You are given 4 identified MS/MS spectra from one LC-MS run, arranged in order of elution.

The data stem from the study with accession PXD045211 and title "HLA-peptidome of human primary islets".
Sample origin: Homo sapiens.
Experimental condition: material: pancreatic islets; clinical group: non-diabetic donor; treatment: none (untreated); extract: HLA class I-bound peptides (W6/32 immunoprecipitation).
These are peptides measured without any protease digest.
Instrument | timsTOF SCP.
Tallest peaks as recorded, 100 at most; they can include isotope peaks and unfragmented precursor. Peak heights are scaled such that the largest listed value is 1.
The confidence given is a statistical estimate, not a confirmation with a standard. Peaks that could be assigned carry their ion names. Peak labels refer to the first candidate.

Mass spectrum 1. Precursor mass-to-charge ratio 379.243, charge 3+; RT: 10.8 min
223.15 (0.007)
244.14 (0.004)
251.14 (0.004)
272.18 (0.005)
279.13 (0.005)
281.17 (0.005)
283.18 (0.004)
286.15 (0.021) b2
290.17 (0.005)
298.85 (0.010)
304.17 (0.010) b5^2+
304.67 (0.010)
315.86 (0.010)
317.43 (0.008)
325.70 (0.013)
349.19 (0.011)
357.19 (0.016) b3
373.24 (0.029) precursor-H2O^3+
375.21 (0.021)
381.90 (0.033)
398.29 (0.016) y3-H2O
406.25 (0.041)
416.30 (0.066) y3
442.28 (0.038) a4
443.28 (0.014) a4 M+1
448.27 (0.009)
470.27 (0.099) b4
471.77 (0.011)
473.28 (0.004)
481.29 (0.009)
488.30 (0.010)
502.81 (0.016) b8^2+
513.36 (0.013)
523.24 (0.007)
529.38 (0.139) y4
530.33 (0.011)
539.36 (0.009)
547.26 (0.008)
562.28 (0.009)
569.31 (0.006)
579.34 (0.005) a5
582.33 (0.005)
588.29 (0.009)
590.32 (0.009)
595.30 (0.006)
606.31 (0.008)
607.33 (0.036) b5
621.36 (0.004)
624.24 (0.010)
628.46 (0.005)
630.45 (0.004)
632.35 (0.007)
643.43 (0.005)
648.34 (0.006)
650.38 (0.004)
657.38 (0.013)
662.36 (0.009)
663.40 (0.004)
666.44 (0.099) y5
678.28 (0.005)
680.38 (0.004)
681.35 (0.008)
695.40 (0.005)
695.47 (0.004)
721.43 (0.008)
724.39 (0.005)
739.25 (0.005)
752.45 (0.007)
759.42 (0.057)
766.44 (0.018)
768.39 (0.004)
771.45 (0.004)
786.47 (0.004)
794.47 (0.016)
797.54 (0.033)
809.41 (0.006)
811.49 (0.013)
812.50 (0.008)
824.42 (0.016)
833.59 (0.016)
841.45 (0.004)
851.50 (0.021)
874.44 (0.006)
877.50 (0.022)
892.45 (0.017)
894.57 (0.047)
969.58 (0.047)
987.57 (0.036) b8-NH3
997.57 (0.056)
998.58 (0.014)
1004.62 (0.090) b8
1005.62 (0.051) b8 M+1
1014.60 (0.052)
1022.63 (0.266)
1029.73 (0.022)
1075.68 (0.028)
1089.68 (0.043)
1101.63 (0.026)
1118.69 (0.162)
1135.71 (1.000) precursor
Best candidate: ERALHIRKL
Confidence in the match: confident
Modified residues: none
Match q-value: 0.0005

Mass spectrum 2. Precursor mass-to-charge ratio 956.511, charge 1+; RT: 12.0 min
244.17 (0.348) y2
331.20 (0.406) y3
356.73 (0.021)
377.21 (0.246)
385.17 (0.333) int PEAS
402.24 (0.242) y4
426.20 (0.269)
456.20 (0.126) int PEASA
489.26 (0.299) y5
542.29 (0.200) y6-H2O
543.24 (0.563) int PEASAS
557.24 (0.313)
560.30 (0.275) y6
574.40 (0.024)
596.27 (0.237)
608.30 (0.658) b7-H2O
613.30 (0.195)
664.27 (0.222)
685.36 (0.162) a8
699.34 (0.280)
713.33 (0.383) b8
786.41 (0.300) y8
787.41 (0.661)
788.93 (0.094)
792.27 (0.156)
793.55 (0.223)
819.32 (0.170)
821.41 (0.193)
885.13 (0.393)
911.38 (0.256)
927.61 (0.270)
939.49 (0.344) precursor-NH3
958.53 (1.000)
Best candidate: AVPEASASPK
Confidence in the match: confident
Modified residues: none
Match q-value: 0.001

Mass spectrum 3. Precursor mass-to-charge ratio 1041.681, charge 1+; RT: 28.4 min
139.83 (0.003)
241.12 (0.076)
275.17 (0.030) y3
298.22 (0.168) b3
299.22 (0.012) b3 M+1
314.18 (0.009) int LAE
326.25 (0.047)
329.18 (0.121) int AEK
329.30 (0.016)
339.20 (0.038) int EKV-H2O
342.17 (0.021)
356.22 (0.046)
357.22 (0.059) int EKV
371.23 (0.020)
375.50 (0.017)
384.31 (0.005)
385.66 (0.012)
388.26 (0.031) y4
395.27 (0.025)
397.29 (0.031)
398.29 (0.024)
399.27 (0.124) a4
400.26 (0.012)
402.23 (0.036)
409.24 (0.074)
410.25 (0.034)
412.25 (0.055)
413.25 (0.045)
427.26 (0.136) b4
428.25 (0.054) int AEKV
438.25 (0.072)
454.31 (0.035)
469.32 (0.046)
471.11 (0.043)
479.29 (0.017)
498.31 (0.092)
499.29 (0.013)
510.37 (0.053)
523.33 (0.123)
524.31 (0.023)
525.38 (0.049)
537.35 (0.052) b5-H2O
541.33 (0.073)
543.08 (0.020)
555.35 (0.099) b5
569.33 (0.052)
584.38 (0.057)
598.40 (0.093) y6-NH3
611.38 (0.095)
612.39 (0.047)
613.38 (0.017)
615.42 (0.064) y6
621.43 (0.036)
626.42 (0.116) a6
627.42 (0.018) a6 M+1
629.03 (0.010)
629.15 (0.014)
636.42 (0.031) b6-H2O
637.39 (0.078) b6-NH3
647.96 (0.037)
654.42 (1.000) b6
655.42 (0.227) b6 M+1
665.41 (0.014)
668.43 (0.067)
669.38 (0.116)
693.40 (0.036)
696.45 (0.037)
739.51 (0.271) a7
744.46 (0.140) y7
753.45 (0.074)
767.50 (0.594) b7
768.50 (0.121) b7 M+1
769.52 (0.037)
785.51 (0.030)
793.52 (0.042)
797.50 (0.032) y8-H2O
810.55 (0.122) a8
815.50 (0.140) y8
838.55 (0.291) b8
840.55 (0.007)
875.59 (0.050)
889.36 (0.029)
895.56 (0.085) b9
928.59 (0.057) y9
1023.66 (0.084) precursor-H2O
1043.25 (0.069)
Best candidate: LLAEKVLAGK
Confidence in the match: confident
Modified residues: none
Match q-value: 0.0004

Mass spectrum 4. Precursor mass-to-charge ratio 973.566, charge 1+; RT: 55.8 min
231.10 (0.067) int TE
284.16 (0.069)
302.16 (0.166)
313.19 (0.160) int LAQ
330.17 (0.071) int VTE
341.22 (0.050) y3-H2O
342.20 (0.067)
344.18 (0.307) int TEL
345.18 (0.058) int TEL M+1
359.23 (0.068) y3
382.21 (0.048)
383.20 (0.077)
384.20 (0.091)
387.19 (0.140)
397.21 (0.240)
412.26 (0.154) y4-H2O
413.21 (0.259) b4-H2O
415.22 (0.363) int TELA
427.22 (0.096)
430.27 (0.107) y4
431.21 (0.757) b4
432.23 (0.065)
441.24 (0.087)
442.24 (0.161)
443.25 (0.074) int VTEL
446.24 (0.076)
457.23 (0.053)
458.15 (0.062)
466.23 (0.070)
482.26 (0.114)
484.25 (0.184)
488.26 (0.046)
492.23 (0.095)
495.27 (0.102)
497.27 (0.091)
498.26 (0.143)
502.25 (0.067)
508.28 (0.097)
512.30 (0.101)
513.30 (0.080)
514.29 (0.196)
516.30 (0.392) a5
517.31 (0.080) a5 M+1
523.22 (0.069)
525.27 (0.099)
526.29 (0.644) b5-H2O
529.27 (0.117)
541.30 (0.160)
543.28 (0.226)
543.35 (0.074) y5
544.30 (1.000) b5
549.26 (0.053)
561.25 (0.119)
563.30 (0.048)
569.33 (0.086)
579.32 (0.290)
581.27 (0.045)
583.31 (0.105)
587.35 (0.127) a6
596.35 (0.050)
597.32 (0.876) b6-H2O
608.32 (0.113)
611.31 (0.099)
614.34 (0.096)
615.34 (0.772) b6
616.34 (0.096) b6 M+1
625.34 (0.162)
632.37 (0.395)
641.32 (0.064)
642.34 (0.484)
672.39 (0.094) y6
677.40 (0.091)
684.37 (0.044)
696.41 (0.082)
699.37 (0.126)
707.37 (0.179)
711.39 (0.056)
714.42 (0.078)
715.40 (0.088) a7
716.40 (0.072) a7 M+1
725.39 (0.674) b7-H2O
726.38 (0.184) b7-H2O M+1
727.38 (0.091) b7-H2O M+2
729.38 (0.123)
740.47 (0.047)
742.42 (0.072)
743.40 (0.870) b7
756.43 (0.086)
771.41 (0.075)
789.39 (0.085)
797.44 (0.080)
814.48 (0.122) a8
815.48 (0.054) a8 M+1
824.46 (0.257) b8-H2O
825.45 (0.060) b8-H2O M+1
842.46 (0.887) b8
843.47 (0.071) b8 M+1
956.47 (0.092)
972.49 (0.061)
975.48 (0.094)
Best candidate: TVTELAQVI
Confidence in the match: confident
Modified residues: none
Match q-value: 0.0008